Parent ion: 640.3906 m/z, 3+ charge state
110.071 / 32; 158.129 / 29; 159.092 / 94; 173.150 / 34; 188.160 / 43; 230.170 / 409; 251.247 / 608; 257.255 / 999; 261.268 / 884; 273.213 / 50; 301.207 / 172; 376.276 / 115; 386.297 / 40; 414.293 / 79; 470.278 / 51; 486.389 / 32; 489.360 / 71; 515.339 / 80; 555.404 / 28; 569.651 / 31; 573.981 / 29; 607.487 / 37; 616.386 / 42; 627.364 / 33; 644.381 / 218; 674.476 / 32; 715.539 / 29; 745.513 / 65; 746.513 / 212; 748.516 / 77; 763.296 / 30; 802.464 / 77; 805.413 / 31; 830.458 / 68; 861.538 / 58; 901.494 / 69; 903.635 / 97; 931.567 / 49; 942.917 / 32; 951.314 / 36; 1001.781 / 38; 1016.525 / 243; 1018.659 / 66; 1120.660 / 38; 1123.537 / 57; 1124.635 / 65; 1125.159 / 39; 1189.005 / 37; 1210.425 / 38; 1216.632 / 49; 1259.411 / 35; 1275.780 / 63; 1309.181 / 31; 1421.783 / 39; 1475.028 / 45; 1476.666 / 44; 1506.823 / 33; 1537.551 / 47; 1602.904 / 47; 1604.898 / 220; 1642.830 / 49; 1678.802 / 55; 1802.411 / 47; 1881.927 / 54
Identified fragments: 376.276 is y1 | 489.360 is y2 | 903.635 is y4 | 1018.659 is y5 | 1275.780 is y7 | 301.207 is b1 | 414.293 is b2 | 515.339 is b3 | 644.381 is b4 | 830.458 is b5 | 901.494 is b6 | 1016.525 is b7 | 273.213 is a1 | 386.297 is a2 | 616.386 is a4 | 802.464 is a5 | 159.092 is immonium W | 230.170 is whole tag
Rank 1: [TMT6plex]-AITEWAN[Deamidated]GK[TMT6plex]LK[TMT6plex]
Assignment confidence: 99%
Modified residues: a TMT 6/10/11-plex tag on the N-terminus, deamidation on N7, a TMT 6/10/11-plex tag on K9 and a TMT 6/10/11-plex tag on K11 | Molecular formula: C80[13C]12H150N17[15N]3O23 | Calculated mass: 1918.1496 Da | Error: +0.2 ppm | Matched intensity: 31% | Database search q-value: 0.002 | Source protein: Plastin-3 (MGAL_10B016256, A0A8B6C763) | Order taken from the database: G8-K9

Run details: The sample was sourced from Mytilus galloprovincialis. Digest: trypsin. MS instrument: LTQ Orbitrap Elite.